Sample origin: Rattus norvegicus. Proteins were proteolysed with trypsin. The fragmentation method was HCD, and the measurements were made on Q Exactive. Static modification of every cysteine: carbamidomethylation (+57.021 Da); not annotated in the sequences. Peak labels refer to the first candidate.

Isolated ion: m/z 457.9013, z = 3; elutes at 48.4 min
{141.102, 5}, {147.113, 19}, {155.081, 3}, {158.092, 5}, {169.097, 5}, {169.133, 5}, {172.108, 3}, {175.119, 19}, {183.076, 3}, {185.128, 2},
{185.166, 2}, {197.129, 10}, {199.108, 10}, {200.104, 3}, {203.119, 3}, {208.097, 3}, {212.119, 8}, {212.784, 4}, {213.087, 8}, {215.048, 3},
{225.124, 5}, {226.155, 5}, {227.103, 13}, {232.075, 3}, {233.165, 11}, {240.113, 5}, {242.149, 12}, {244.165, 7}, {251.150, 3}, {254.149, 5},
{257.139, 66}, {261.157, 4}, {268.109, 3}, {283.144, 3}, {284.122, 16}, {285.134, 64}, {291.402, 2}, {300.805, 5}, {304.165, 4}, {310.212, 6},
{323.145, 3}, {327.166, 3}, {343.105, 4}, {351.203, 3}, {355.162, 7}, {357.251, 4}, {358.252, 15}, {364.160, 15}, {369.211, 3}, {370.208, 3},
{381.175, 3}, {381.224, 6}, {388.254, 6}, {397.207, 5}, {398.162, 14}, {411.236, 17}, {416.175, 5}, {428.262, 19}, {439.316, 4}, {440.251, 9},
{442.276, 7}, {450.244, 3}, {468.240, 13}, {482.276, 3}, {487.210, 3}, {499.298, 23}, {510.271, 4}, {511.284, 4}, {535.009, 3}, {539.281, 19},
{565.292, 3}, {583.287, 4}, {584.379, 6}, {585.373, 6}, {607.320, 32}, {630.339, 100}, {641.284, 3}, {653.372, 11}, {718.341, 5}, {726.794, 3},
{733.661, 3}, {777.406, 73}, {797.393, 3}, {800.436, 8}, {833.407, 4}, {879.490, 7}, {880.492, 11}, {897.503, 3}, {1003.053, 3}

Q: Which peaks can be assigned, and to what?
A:
141.102: a2
147.113: y1
169.097: b2
226.155: y2-H2O
244.165: y2
284.122: b3
304.165: y5(2+)
327.166: a4
355.162: b4
381.224: y3
440.251: a5
468.240: b5
510.271: y4
511.284: a6
539.281: b6
607.320: y5
718.341: y6-H2O
833.407: y7

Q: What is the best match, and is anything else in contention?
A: APN(+0.98)ALAPEPEHPK [0.98]